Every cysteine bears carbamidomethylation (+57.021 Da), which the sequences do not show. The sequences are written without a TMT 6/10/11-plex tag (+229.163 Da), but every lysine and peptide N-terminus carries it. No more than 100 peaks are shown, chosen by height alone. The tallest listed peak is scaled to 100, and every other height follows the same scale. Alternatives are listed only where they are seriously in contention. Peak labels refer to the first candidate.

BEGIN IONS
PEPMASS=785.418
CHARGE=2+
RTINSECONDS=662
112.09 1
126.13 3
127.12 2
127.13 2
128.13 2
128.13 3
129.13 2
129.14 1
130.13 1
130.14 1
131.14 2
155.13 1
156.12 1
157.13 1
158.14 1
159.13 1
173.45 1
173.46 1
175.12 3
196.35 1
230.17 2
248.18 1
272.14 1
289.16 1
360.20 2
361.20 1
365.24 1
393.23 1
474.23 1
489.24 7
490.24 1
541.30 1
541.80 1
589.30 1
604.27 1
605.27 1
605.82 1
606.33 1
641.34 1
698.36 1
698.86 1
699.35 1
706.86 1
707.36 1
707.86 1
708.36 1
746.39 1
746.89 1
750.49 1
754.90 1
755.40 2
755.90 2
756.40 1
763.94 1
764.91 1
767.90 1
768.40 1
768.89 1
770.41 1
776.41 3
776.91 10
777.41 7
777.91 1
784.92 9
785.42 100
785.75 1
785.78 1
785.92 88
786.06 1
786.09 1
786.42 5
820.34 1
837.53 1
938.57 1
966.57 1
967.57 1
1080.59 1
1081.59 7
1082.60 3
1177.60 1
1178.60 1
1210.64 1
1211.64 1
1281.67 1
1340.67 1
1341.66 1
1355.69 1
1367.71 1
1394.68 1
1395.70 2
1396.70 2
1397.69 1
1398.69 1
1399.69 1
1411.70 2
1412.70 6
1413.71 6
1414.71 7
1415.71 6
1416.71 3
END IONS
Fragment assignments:
ion	m/z
Imm-R-NH3	112.09
reporter ion	126.13
reporter ion	127.12
reporter ion	127.13
reporter ion	128.13
reporter ion	128.13
reporter ion	129.13
reporter ion	129.14
reporter ion	130.13
reporter ion	130.14
reporter ion	131.14
y1	175.12
tag ion	230.17
y2-NH3	272.14
y2	289.16
y3	360.20
y3 iso1	361.20
a1	365.24
b1	393.23
y4	489.24
y4 iso1	490.24
b5 2+	541.30
b5 2+ iso1	541.80
y8 2+	589.30
y5	604.27
y5 iso1	605.27
b6 2+	605.82
b6 2+ iso1	606.33
b7 2+	641.34
b8 2+	698.36
b8 2+ iso1	698.86
b2	750.49
precursor-H2O 2+	776.41
precursor-NH3 2+	776.91
precursor-NH3 2+ iso1	777.41
precursor-NH3 2+ iso2	777.91
precursor 2+	785.42
precursor 2+ iso1	785.92
precursor 2+ iso2	786.42
y7	820.34
b3	837.53
a4	938.57
b4	966.57
b4 iso1	967.57
b5	1081.59
b5 iso1	1082.60
y8	1177.60
y8 iso1	1178.60
b6	1210.64
b6 iso1	1211.64
b7	1281.67
Sequence: YKSEDEANR 99%
Formula: C61[13C]8H110N16[15N]2O23
Monoisotopic mass: 1568.8200 Da
Matched intensity: 80%
Protein: Heat shock-related 70 kDa protein 2 (HSPA2, P54652)
Species: Homo sapiens
Measured neutral mass: 1568.821 Da
Residues the ladder does not order: none

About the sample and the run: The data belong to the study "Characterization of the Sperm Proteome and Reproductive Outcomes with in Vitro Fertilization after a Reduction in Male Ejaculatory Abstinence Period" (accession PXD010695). Species: Homo sapiens. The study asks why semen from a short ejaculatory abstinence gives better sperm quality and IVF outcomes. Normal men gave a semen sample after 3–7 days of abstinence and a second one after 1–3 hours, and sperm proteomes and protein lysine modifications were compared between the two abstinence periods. Sample details: material: sperm from semen; clinical group: normal. Protein cleavage by trypsin. How were the spectra acquired? On Orbitrap Fusion, using HCD.